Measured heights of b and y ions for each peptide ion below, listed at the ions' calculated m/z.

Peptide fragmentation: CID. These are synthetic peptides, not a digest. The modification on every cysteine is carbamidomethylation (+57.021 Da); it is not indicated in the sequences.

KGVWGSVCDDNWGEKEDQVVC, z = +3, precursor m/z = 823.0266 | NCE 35
(236.139,1) "b(4)(2+)"
(278.117,48) "y(2)"
(285.192,3) "b(3)"
(308.166,1) "b(6)(2+)"
(377.185,13) "y(3)"
(439.208,1) "y(7)(2+)"
(471.271,5) "b(4)"
(495.229,13) "b(9)(2+)"
(505.244,7) "y(4)"
(528.293,2) "b(5)"
(532.240,9) "y(9)(2+)"
(615.325,7) "b(6)"
(620.271,8) "y(5)"
(625.280,14) "y(10)(2+)"
(682.301,9) "y(11)(2+)"
(702.804,28) "b(12)(2+)"
(714.393,14) "b(7)"
(731.314,38) "b(13)(2+)"
(749.313,14) "y(6)"
(795.836,61) "b(14)(2+)"
(797.328,21) "y(13)(2+)"
(859.883,8) "b(15)(2+)"
(874.424,7) "b(8)"
(877.343,20) "y(14)(2+)"
(877.408,20) "y(7)"
(924.404,21) "b(16)(2+)"
(970.393,3) "y(16)(2+)"
(981.918,47) "b(17)(2+)"
(989.451,9) "b(9)"
(1006.451,8) "y(8)"
(1045.947,194) "b(18)(2+)"
(1063.472,26) "y(9)"
(1091.944,4) "y(18)(2+)"
(1095.481,789) "b(19)(2+)"
(1104.478,11) "b(10)"
(1141.478,4) "y(19)(2+)"
(1145.016,999) "b(20)(2+)"
(1169.989,5) "y(20)(2+)"
(1218.521,10) "b(11)"
(1249.552,2) "y(10)"
(1363.595,1) "y(11)"
(1404.600,9) "b(12)"
(1461.622,2) "b(13)"
(1478.622,1) "y(12)"
(1590.664,4) "b(14)"
(1593.649,1) "y(13)"
(1718.759,1) "b(15)"

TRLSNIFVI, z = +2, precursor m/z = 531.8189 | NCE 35
(231.170,222) "y(2)"
(258.156,72) "b(2)"
(343.203,39) "b(6)(2+)"
(371.240,17) "b(3)"
(378.239,187) "y(3)"
(416.737,109) "b(7)(2+)"
(466.272,999) "b(8)(2+)"
(491.323,72) "y(4)"
(572.315,69) "b(5)"
(605.366,6) "y(5)"
(685.399,370) "b(6)"
(692.398,6) "y(6)"
(805.482,128) "y(7)"
(832.468,454) "b(7)"
(931.536,424) "b(8)"
(961.583,3) "y(8)"

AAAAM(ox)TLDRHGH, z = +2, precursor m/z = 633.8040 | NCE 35
(213.098,168) "y(2)"
(214.119,82) "b(3)"
(285.156,52) "b(4)"
(350.157,161) "y(3)"
(418.212,7) "y(7)(2+)"
(432.191,91) "b(5)"
(491.730,150) "y(8)(2+)"
(506.258,999) "y(4)"
(527.248,414) "y(9)(2+)"
(527.759,414) "b(10)(2+)"
(533.239,594) "b(6)"
(556.269,499) "b(11)(2+)"
(562.767,560) "y(10)(2+)"
(598.285,132) "y(11)(2+)"
(621.285,869) "y(5)"
(646.323,71) "b(7)"
(734.369,301) "y(6)"
(761.350,420) "b(8)"
(835.417,430) "y(7)"
(917.451,435) "b(9)"
(982.452,160) "y(8)"
(1053.489,36) "y(9)"
(1054.510,435) "b(10)"
(1111.531,553) "b(11)"
(1124.527,31) "y(10)"
(1195.564,2) "y(11)"

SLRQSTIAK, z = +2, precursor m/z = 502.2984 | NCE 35
(147.113,73) "y(1)"
(201.123,52) "b(2)"
(216.644,2) "y(4)(2+)"
(218.150,336) "y(2)"
(243.145,6) "b(4)(2+)"
(260.160,7) "y(5)(2+)"
(324.190,2) "y(6)(2+)"
(331.234,75) "y(3)"
(337.185,21) "b(6)(2+)"
(357.224,97) "b(3)"
(393.727,67) "b(7)(2+)"
(402.240,56) "y(7)(2+)"
(429.246,44) "b(8)(2+)"
(432.282,49) "y(4)"
(458.782,25) "y(8)(2+)"
(485.283,113) "b(4)"
(519.314,43) "y(5)"
(572.315,56) "b(5)"
(647.372,76) "y(6)"
(673.363,273) "b(6)"
(786.447,879) "b(7)"
(803.473,34) "y(7)"
(857.484,999) "b(8)"

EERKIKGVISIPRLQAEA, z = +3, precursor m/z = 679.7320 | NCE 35
(208.100,2) "b(3)(2+)"
(219.098,4) "y(2)"
(259.092,1) "b(2)"
(272.148,6) "b(4)(2+)"
(290.135,14) "y(3)"
(344.193,2) "y(6)(2+)"
(392.719,88) "y(7)(2+)"
(392.737,88) "b(6)(2+)"
(415.194,14) "b(3)"
(418.193,6) "y(4)"
(421.248,17) "b(7)(2+)"
(449.261,31) "y(8)(2+)"
(470.782,153) "b(8)(2+)"
(492.777,21) "y(9)(2+)"
(527.324,506) "b(9)(2+)"
(531.277,16) "y(5)"
(543.289,28) "b(4)"
(549.319,30) "y(10)(2+)"
(570.840,122) "b(10)(2+)"
(598.854,53) "y(11)(2+)"
(627.364,999) "y(12)(2+)"
(627.382,999) "b(11)(2+)"
(656.373,97) "b(5)"
(687.378,12) "y(6)"
(691.412,20) "y(13)(2+)"
(747.954,19) "y(14)(2+)"
(753.959,31) "b(13)(2+)"
(784.431,985) "y(7)"
(784.468,985) "b(6)"
(810.501,53) "b(14)(2+)"
(841.489,33) "b(7)"
(874.531,198) "b(15)(2+)"
(897.515,161) "y(8)"
(910.049,239) "b(16)(2+)"
(940.557,33) "b(8)"
(954.573,6) "y(17)(2+)"
(974.571,103) "b(17)(2+)"
(984.547,340) "y(9)"
(1053.641,27) "b(9)"
(1097.631,122) "y(10)"
(1140.674,11) "b(10)"
(1196.700,10) "y(11)"
(1253.721,51) "y(12)"
(1253.758,51) "b(11)"
(1350.810,1) "b(12)"
(1622.995,1) "y(15)"

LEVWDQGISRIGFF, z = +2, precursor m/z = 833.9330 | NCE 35
(243.134,55) "b(2)"
(313.155,235) "y(2)"
(342.202,92) "b(3)"
(370.176,161) "y(3)"
(420.242,2) "y(7)(2+)"
(483.260,289) "y(4)"
(528.282,104) "b(4)"
(570.296,25) "y(10)(2+)"
(592.807,221) "b(10)(2+)"
(639.361,363) "y(5)"
(643.309,201) "b(5)"
(649.349,115) "b(11)(2+)"
(663.336,121) "y(11)(2+)"
(677.859,248) "b(12)(2+)"
(712.870,277) "y(12)(2+)"
(726.393,929) "y(6)"
(751.394,840) "b(13)(2+)"
(771.367,181) "b(6)"
(777.391,41) "y(13)(2+)"
(828.389,1) "b(7)"
(839.477,100) "y(7)"
(896.499,488) "y(8)"
(941.473,390) "b(8)"
(1024.557,336) "y(9)"
(1028.505,145) "b(9)"
(1139.584,396) "y(10)"
(1184.606,712) "b(10)"
(1297.690,999) "b(11)"
(1325.664,257) "y(11)"
(1354.711,363) "b(12)"
(1424.732,82) "y(12)"
(1501.780,10) "b(13)"
(1553.775,1) "y(13)"

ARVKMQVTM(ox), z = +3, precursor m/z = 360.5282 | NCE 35
(164.111,1) "b(3)(2+)"
(166.053,256) "y(1)"
(228.146,21) "b(2)"
(228.158,21) "b(4)(2+)"
(267.101,76) "y(2)"
(327.214,47) "b(3)"
(357.708,2) "b(6)(2+)"
(366.169,9) "y(3)"
(377.185,6) "y(6)(2+)"
(407.242,249) "b(7)(2+)"
(455.309,20) "b(4)"
(457.766,999) "b(8)(2+)"
(494.228,9) "y(4)"
(504.770,7) "y(8)(2+)"
(586.349,5) "b(5)"
(714.408,2) "b(6)"
(753.363,1) "y(6)"

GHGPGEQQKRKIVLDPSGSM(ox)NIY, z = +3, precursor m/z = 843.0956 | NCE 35
(252.109,8) "b(3)"
(268.117,1) "b(6)(2+)"
(295.165,4) "y(2)"
(349.162,2) "b(4)"
(396.175,1) "b(8)(2+)"
(406.183,3) "b(5)"
(409.208,4) "y(3)"
(535.226,10) "b(6)"
(538.273,4) "b(10)(2+)"
(556.244,5) "y(4)"
(602.321,17) "b(11)(2+)"
(643.276,3) "y(5)"
(658.863,29) "b(12)(2+)"
(663.284,4) "b(7)"
(700.297,13) "y(6)"
(708.397,90) "b(13)(2+)"
(726.874,6) "y(13)(2+)"
(764.939,64) "b(14)(2+)"
(787.329,6) "y(7)"
(791.343,8) "b(8)"
(804.924,281) "y(14)(2+)"
(822.452,999) "b(15)(2+)"
(870.979,8) "b(16)(2+)"
(884.382,520) "y(8)"
(914.495,38) "b(17)(2+)"
(919.438,8) "b(9)"
(933.001,4) "y(16)(2+)"
(943.006,19) "b(18)(2+)"
(986.522,38) "b(19)(2+)"
(997.030,20) "y(17)(2+)"
(999.409,33) "y(9)"
(1060.039,96) "b(20)(2+)"
(1075.539,5) "b(10)"
(1090.062,9) "y(19)(2+)"
(1112.493,14) "y(10)"
(1117.061,147) "b(21)(2+)"
(1138.589,109) "y(20)(2+)"
(1167.099,361) "y(21)(2+)"
(1173.603,55) "b(22)(2+)"
(1203.634,6) "b(11)"
(1211.561,10) "y(11)"
(1235.629,1) "y(22)(2+)"
(1316.718,1) "b(12)"
(1324.645,1) "y(12)"
(1415.787,1) "b(13)"
(1452.740,5) "y(13)"
(1528.871,1) "b(14)"
(1608.841,1) "y(14)"
(1643.898,7) "b(15)"

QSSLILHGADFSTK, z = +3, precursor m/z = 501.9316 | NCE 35
(147.113,7) "y(1)"
(168.100,1) "y(3)(2+)"
(216.098,17) "b(2)"
(241.634,2) "y(4)(2+)"
(248.160,14) "y(2)"
(299.148,11) "y(5)(2+)"
(303.130,4) "b(3)"
(334.666,2) "y(6)(2+)"
(335.193,33) "y(3)"
(363.177,16) "y(7)(2+)"
(390.224,17) "b(7)(2+)"
(416.214,4) "b(4)"
(418.735,2) "b(8)(2+)"
(431.706,456) "y(8)(2+)"
(454.253,4) "b(9)(2+)"
(482.261,241) "y(4)"
(488.248,999) "y(9)(2+)"
(529.298,6) "b(5)"
(544.790,760) "y(10)(2+)"
(585.301,13) "b(11)(2+)"
(597.288,54) "y(5)"
(601.332,72) "y(11)(2+)"
(642.382,8) "b(6)"
(644.848,309) "y(12)(2+)"
(668.325,45) "y(6)"
(679.341,44) "b(13)(2+)"
(688.364,86) "y(13)(2+)"
(725.346,384) "y(7)"
(779.441,1) "b(7)"
(836.462,1) "b(8)"
(862.405,53) "y(8)"
(975.489,6) "y(9)"
(1022.527,1) "b(10)"
(1088.573,1) "y(10)"

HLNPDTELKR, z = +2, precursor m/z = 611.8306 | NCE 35
(175.119,33) "y(1)"
(251.150,413) "b(2)"
(289.140,38) "b(5)(2+)"
(303.214,18) "y(2)"
(365.193,103) "b(3)"
(381.211,4) "y(6)(2+)"
(404.185,31) "b(7)(2+)"
(416.298,49) "y(3)"
(429.738,19) "y(7)(2+)"
(460.727,19) "b(8)(2+)"
(462.246,20) "b(4)"
(486.759,54) "y(8)(2+)"
(524.775,4) "b(9)(2+)"
(543.301,74) "y(9)(2+)"
(545.341,30) "y(4)"
(577.273,113) "b(5)"
(646.388,223) "y(5)"
(678.321,10) "b(6)"
(761.415,29) "y(6)"
(807.363,28) "b(7)"
(858.468,714) "y(7)"
(920.447,23) "b(8)"
(972.511,999) "y(8)"
(1048.542,110) "b(9)"
(1085.595,115) "y(9)"

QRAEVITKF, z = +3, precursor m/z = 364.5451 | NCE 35
(143.087,4) "b(2)(2+)"
(166.086,152) "y(1)"
(178.606,7) "b(3)(2+)"
(198.118,23) "y(3)(2+)"
(243.127,157) "b(4)(2+)"
(254.660,659) "y(4)(2+)"
(285.167,49) "b(2)"
(292.661,521) "b(5)(2+)"
(294.181,69) "y(2)"
(304.194,264) "y(5)(2+)"
(349.203,226) "b(6)(2+)"
(356.204,29) "b(3)"
(368.716,6) "y(6)(2+)"
(395.229,999) "y(3)"
(399.727,45) "b(7)(2+)"
(404.234,22) "y(7)(2+)"
(463.775,202) "b(8)(2+)"
(482.285,48) "y(8)(2+)"
(485.247,522) "b(4)"
(508.313,955) "y(4)"
(584.315,561) "b(5)"
(607.381,111) "y(5)"
(697.399,24) "b(6)"
(736.424,3) "y(6)"
(798.447,19) "b(7)"
(807.461,3) "y(7)"

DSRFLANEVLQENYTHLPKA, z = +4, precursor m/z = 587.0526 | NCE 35
(180.087,1) "b(3)(2+)"
(189.120,2) "y(5)(3+)"
(203.066,3) "b(2)"
(218.150,5) "y(2)"
(277.157,2) "y(7)(3+)"
(283.176,3) "y(5)(2+)"
(310.164,7) "b(5)(2+)"
(315.171,20) "y(8)(3+)"
(315.203,20) "y(3)"
(333.700,4) "y(6)(2+)"
(345.682,35) "b(6)(2+)"
(358.186,6) "y(9)(3+)"
(359.167,9) "b(3)"
(400.872,27) "y(10)(3+)"
(402.704,17) "b(7)(2+)"
(415.232,10) "y(7)(2+)"
(428.287,15) "y(4)"
(438.566,121) "y(11)(3+)"
(467.225,135) "b(8)(2+)"
(471.589,44) "y(12)(3+)"
(472.253,57) "y(8)(2+)"
(506.236,17) "b(4)"
(516.759,228) "b(9)(2+)"
(536.775,89) "y(9)(2+)"
(552.618,60) "y(14)(3+)"
(565.346,107) "y(5)"
(573.301,60) "b(10)(2+)"
(576.297,48) "y(15)(3+)"
(600.804,153) "y(10)(2+)"
(619.320,42) "b(5)"
(637.330,29) "b(11)(2+)"
(639.974,34) "b(16)(3+)"
(657.346,999) "y(11)(2+)"
(666.393,11) "y(6)"
(677.669,10) "b(17)(3+)"
(690.357,78) "b(6)"
(701.852,22) "b(12)(2+)"
(706.880,340) "y(12)(2+)"
(710.020,7) "b(18)(3+)"
(715.048,24) "y(18)(3+)"
(752.718,9) "b(19)(3+)"
(758.873,45) "b(13)(2+)"
(771.402,127) "y(13)(2+)"
(804.400,22) "b(7)"
(828.423,110) "y(14)(2+)"
(829.457,45) "y(7)"
(840.405,6) "b(14)(2+)"
(863.942,34) "y(15)(2+)"
(920.484,2) "y(16)(2+)"
(933.442,88) "b(8)"
(943.500,4) "y(8)"
(959.458,2) "b(16)(2+)"
(1032.511,34) "b(9)"
(1064.526,1) "b(18)(2+)"
(1072.542,2) "y(9)"
(1115.584,1) "y(19)(2+)"
(1128.574,2) "b(19)(2+)"
(1145.595,4) "b(10)"
(1200.601,1) "y(10)"

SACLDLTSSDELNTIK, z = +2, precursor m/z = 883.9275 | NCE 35
(260.197,10) "y(2)"
(319.107,55) "b(3)"
(361.245,82) "y(3)"
(432.191,47) "b(4)"
(460.240,12) "y(8)(2+)"
(475.287,193) "y(4)"
(547.218,154) "b(5)"
(554.280,3) "y(10)(2+)"
(588.372,139) "y(5)"
(660.302,281) "b(6)"
(668.336,4) "y(12)(2+)"
(717.414,120) "y(6)"
(761.350,329) "b(7)"
(804.893,276) "y(14)(2+)"
(832.441,310) "y(7)"
(840.411,6) "y(15)(2+)"
(848.382,154) "b(8)"
(919.473,458) "y(8)"
(935.414,67) "b(9)"
(1006.505,999) "y(9)"
(1050.441,86) "b(10)"
(1107.553,814) "y(10)"
(1179.483,85) "b(11)"
(1220.637,299) "y(11)"
(1292.568,177) "b(12)"
(1335.664,367) "y(12)"
(1406.610,115) "b(13)"
(1448.748,139) "y(13)"
(1507.658,65) "b(14)"
(1608.779,6) "y(14)"
(1620.742,183) "b(15)"

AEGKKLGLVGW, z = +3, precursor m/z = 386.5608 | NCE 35
(193.605,1) "b(4)(2+)"
(201.087,331) "b(2)"
(205.097,286) "y(1)"
(258.108,24) "b(3)"
(262.119,290) "y(2)"
(314.195,14) "b(6)(2+)"
(361.187,32) "y(3)"
(386.203,7) "b(4)"
(386.739,7) "y(7)(2+)"
(399.248,15) "b(8)(2+)"
(448.782,421) "b(9)(2+)"
(450.787,2) "y(8)(2+)"
(474.271,9) "y(4)"
(477.293,999) "b(10)(2+)"
(479.298,895) "y(9)(2+)"
(514.298,5) "b(5)"
(531.293,6) "y(5)"
(543.819,106) "y(10)(2+)"
(627.382,6) "b(6)"
(644.377,4) "y(6)"
(684.404,13) "b(7)"
(772.472,1) "y(7)"
(797.488,1) "b(8)"